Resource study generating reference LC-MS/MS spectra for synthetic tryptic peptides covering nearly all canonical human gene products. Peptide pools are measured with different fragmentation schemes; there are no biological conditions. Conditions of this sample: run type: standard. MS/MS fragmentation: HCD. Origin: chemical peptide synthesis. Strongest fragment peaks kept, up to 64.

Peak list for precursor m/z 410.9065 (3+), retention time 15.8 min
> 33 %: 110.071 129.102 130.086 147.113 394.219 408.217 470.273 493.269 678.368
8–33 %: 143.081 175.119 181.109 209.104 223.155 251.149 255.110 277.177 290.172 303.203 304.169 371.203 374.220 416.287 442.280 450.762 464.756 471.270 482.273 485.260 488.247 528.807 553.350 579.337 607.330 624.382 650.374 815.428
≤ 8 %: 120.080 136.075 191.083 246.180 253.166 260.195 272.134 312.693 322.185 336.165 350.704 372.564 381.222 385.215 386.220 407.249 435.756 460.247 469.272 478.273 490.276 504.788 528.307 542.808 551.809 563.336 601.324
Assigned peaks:
ion	m/z
imm. H	110.071
y1-18	129.102
b7(2+)	408.217
y1-17	130.086
b6	678.368
y1	147.113
b9(2+)	493.269
b4	470.273
b5(2+)	304.169
b5	607.330
a6	650.374
y4	416.287
y3	303.203
a4	442.280
y5	553.350
b8(2+)	464.756
int. HA	209.104
y5(2+)	277.177
y6	624.382
b3	371.203
int. HI	251.149
int. HI-28	223.155
a5	579.337
b2-17	255.110
b7	815.428
int. HA-28	181.109
y6(2+)	312.693
b2	272.134
y2	246.180
int. AHI	322.185
y10(3+)	372.564
y7(2+)	381.222
b10(2+)	542.808
Proposed sequence: DRVVHAHIGVK, 99%
Chemical formula: C54H91N19O14
Share of listed intensity explained: 69%
Cleavages seen: 10 of 10
Observed mass: 1229.698 Da
Residues whose order the peaks leave open: none